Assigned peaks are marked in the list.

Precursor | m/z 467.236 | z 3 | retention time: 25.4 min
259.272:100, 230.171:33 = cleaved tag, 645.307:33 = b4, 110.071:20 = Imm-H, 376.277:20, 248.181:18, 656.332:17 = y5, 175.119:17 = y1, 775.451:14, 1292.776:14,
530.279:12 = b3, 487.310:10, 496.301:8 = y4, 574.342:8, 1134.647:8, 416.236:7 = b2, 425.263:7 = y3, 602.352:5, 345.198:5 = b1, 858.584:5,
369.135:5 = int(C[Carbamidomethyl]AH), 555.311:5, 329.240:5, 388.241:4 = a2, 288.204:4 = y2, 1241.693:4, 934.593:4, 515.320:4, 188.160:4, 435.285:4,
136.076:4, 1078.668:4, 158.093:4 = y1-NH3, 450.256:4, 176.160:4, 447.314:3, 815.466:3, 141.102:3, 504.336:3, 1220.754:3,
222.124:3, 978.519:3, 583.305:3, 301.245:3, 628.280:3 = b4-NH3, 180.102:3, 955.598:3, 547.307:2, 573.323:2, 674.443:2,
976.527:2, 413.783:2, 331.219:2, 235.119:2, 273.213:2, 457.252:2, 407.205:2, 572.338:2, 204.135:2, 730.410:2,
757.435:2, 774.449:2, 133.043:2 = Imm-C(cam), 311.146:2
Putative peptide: [TMT6plex]-DANDVC[Carbamidomethyl]AHIR
Probability correct: 99%
Next best: n/a
Modified residues: a TMT 6/10/11-plex tag on the N-terminus and carbamidomethylation on C6 | Formula: C54[13C]4H95N18[15N]O19S | Monoisotopic mass: 1398.6877 Da | Backbone bonds with an ion: 9 of 9 | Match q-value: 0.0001 | From protein: Triosephosphate isomerase (tpiA, P27876) | Location: 182-191 | Protein's organism: Bacillus subtilis | Measured neutral mass: 1398.686 Da

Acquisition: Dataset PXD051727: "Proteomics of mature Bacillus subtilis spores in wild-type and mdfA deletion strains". organism=Bacillus subtilis PY79. Experimental condition: strain: PY79; material: mature spores; extract: high pH reversed-phase peptide fraction; fraction: 4. The peptides come from proteins digested with trypsin. The spectra were recorded on Orbitrap Fusion.